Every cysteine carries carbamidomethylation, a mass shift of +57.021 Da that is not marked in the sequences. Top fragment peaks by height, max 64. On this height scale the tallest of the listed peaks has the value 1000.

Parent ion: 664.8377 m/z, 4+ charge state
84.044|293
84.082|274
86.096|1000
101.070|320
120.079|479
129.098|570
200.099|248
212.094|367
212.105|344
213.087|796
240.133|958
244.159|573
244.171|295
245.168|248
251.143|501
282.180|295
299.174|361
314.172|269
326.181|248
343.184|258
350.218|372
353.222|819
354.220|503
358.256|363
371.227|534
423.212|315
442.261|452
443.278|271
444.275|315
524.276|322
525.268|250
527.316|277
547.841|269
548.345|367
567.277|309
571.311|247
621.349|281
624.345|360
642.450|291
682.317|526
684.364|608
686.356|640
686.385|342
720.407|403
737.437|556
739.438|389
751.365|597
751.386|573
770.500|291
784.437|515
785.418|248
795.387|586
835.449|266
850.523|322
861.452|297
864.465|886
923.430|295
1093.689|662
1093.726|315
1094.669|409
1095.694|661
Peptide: IHVQGTDLPDPIATFQQLDQEYK
Reliability: very likely
PTMs: none
Precursor mass error: +1.4 ppm
Bonds covered: 7 of 22
Protein match: Probable ATP-dependent RNA helicase DDX52 (DDX52, Q9Y2R4)
Protein positions: 149-171
Organism: Homo sapiens
Observed mass: 2655.322 Da
Order not fixed by the main ion series: I1-V3, Q4-D7, P9-Q16, Q20-K23
Annotated peaks:
567.277  y4+
682.317  y5+
795.387  y6+
923.430  y7+
350.218  b3+
751.365  b7+
864.465  b8+
84.044  imm(E-H2O)
84.082  imm(K-NH3)
86.096  imm(L/I)
101.070  imm(Q)
120.079  imm(F)

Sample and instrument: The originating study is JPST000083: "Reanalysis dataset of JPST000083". The sample material stems from Homo sapiens. Experimental condition: strain: 414C2 induced pluripotent stem cell line; material: cells. Protein digestion was performed with trypsin. Acquisition was done on TripleTOF 5600.